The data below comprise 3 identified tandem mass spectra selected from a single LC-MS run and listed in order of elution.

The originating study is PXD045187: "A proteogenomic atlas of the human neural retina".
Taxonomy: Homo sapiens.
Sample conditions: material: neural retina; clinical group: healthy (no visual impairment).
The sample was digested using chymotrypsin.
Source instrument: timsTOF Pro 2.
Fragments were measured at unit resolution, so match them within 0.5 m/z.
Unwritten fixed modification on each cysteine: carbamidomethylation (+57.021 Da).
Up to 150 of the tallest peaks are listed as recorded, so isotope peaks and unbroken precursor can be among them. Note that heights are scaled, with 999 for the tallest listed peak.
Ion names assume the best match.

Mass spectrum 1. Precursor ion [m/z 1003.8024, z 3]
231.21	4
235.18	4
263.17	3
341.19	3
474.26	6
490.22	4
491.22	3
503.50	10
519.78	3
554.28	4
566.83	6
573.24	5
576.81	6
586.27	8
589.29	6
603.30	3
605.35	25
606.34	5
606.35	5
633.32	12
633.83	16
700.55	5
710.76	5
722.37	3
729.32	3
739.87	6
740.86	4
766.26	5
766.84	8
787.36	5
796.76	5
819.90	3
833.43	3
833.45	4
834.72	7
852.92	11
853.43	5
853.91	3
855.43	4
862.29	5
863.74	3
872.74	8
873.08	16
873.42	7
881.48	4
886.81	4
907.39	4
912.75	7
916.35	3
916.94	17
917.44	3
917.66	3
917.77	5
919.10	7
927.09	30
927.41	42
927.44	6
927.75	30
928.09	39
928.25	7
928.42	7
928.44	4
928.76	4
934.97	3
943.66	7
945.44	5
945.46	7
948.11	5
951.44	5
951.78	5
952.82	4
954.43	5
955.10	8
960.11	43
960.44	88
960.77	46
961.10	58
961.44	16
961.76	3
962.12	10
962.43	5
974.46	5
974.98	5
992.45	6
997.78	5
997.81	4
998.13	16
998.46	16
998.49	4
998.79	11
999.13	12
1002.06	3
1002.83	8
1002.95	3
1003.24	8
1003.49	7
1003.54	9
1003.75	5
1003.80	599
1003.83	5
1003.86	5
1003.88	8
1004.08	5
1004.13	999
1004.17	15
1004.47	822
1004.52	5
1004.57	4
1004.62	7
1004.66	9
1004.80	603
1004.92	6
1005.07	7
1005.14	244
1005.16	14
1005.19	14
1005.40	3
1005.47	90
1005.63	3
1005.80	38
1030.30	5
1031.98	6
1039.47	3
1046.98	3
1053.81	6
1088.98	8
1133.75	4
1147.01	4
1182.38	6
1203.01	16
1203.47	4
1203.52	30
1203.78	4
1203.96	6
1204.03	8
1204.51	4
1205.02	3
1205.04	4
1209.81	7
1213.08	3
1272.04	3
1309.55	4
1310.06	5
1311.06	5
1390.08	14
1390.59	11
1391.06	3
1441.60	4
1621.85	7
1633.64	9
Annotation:
231.21,y2 +VL
605.35,y5 +PNY
833.45,y7 +LD
961.10,y26^3
633.32,b11^2
852.92,b15^2
916.94,b16^2 +Q
1088.98,b20^2
1203.52,b22^2 +LD
1390.08,b25^2 +PNY
927.41,b25^3
960.44,b26^3 +V
998.13,p-H2O^3
606.34,y5 iso1
Suggested sequence: KPSDEHKTDLNPDNLQGGDDLDPNYVL
Certainty: probable

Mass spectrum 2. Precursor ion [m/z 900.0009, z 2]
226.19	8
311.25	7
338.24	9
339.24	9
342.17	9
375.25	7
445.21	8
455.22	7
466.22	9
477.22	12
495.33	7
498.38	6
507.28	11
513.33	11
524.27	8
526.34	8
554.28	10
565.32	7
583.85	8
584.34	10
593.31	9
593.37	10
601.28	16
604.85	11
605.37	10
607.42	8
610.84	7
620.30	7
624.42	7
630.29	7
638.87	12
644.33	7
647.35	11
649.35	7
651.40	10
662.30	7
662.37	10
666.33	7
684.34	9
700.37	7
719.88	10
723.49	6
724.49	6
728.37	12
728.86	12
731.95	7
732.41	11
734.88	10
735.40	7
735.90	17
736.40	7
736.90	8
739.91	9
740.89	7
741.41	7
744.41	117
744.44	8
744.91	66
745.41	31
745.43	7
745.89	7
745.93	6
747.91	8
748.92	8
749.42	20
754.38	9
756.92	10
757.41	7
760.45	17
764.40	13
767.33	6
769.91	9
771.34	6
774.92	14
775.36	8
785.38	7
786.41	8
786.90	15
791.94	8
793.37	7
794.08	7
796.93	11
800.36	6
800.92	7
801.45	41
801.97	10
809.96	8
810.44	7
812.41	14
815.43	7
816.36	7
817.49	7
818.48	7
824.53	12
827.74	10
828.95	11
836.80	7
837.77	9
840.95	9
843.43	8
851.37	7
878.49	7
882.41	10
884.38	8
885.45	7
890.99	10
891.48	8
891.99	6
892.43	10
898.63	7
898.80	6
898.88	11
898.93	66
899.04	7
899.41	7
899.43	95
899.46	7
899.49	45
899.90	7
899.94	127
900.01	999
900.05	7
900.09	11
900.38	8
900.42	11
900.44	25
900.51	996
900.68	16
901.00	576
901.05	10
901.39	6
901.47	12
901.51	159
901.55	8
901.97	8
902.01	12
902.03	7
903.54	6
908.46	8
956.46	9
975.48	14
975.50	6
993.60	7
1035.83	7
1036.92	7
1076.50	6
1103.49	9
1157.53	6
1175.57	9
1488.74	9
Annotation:
593.37,y5
749.42,y6 +R
878.49,y7 +E
975.48,y8 +P
1076.50,y9 +T
1175.57,y10 +V
744.41,y13^2 +PKS
624.42,b6
723.49,b7 +V
824.53,b8 +T
760.45,b14^2
732.41,y6-NH3
1157.53,y10-H2O
607.42,b6-NH3
903.54,b9-H2O
890.99,p-H2O^2
Suggested sequence: VVIPKSVTPERIAENF
Certainty: secure

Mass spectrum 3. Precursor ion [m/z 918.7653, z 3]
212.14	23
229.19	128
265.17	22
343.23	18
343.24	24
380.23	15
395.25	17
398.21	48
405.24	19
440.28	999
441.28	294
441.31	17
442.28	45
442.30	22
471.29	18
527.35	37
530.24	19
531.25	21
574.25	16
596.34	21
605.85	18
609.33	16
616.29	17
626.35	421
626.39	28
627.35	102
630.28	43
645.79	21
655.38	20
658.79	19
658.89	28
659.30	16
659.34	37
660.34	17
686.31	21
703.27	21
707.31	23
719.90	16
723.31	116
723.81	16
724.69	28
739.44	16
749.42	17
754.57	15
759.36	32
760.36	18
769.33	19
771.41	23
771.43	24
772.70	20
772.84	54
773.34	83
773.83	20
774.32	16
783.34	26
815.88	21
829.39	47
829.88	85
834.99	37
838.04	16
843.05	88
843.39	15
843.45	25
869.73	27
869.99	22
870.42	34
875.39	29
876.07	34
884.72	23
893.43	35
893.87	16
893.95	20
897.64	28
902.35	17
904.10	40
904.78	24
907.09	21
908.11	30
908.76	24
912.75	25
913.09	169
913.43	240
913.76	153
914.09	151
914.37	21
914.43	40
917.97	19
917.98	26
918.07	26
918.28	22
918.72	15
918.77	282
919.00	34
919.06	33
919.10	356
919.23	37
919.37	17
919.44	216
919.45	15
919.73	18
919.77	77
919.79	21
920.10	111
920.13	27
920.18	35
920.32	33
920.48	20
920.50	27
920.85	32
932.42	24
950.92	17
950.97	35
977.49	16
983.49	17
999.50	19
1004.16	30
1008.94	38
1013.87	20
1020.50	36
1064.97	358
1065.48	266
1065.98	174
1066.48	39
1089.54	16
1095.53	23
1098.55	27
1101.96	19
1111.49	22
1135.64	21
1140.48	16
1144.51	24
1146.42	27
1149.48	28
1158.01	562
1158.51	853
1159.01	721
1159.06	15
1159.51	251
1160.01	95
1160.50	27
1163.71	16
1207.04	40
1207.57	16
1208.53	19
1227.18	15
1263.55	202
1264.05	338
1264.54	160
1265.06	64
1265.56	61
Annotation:
229.19,y2 +PL
343.24,y3 +N
440.28,y4 +P
626.35,y5 +W
703.27,b6
1146.42,b11
723.31,b14^2 +LGE
1064.97,b20^2
1158.51,b21^2 +W
1264.05,b23^2 +PN
843.05,b23^3
913.09,p-H2O^3
441.28,y4 iso1
Suggested sequence: FTDHSDAGADELGEVIKDDIWPNPL
Certainty: secure